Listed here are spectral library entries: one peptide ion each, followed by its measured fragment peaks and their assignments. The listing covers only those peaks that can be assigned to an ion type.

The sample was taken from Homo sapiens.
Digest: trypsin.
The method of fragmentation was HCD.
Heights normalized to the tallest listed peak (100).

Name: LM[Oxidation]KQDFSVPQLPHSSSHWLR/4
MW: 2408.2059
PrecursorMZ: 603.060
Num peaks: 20
110.072 18 imm. H
120.081 43 imm. F
175.120 24 y1
261.127 10 b2
339.205 33 PQL internal
482.255 47 y12+++
505.253 25 y8++
544.775 10 y9-H2O++
553.782 32 y9++
610.324 24 y10++
665.840 13 y11-NH3++
698.375 10 y5
722.878 100 y12++
772.408 10 y13++
785.408 16 y6
866.401 15 b7
872.444 27 y7
1009.497 9 y8
1106.552 76 y9
1219.630 9 y10
Match confidence: almost certain